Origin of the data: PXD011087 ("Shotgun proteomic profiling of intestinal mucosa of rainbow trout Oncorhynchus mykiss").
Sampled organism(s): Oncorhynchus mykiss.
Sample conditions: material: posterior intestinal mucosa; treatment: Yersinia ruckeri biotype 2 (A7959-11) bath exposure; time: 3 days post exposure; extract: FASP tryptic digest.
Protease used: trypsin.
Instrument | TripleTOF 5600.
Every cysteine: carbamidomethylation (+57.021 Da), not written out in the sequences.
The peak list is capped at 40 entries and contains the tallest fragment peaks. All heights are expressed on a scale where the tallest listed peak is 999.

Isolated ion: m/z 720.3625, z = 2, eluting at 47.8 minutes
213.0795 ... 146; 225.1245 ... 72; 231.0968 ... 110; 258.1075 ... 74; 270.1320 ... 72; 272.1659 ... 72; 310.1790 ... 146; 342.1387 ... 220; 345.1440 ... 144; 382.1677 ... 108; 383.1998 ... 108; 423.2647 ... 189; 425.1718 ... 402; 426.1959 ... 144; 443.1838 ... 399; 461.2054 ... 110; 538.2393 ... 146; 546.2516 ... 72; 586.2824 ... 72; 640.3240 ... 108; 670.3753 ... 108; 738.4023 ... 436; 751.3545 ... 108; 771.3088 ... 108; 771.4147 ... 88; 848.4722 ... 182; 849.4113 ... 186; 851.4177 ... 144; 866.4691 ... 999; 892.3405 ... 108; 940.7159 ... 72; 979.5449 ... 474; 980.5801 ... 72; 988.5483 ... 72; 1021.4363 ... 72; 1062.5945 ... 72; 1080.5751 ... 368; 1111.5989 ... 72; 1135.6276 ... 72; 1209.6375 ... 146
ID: ETETLQESVLYK
How sure: 0.99
Alternatives: n/a
PTMs: none; Molecular formula: C63H102N14O24; Theoretical neutral mass: 1438.7191 Da; Error: -6.0 ppm; Backbone bonds with an ion: 7 of 11
Annotated peaks:
| m/z | ion |
|---|---|
| 231.0968 | b2 |
| 258.1075 | internal-QE |
| 310.1790 | y2 |
| 423.2647 | y3 |
| 443.1838 | b4-H2O |
| 738.4023 | y6 |
| 866.4691 | y7 |
| 979.5449 | y8 |
| 1062.5945 | y9-H2O |
| 1080.5751 | y9 |
| 1209.6375 | y10 |